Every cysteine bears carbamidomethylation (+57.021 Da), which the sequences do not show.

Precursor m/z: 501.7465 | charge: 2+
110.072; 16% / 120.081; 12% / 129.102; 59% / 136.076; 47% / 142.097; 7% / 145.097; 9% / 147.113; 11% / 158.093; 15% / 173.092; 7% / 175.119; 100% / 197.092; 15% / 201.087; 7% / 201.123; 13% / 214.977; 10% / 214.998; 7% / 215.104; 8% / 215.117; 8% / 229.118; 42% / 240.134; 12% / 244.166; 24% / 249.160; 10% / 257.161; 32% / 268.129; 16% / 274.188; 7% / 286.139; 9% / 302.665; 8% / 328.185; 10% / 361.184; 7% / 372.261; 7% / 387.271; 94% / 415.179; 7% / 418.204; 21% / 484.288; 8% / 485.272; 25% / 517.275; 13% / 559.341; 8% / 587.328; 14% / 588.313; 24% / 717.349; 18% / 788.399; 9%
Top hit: (ac)-ATAEAVGGER
Confidence: 99%
PTMs: acetylation on the N-terminus
Molecular formula: C40H67N13O17
Calculated monoisotopic mass: 1001.4778 Da
Share of listed intensity explained: 34%
Cleavages seen: 7 of 9
Protein: UspA domain-containing protein (LOC100836025, I1HLK3)
Protein's organism: Brachypodium distachyon
Precursor neutral mass: 1001.478 Da
Peak annotations: {"y1-NH3": 158.09, "y1": 175.12, "b2-H2O": 197.09, "b2": 215.10, "b3-H2O": 268.13, "b3": 286.14, "y3": 361.18, "b4": 415.18, "y4": 418.20, "y5": 517.28, "y6": 588.31, "y7": 717.35, "y8": 788.40}

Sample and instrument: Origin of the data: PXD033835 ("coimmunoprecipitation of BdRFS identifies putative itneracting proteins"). The sample was obtained from Brachypodium distachyon. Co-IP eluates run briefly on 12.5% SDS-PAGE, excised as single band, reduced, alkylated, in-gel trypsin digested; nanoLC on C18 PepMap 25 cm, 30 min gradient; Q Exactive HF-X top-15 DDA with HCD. The sample: material: leaf; health: healthy; extract: co-immunoprecipitation eluate, in-gel trypsin digest. Proteolytic enzyme: trypsin. Fragmentation type: HCD.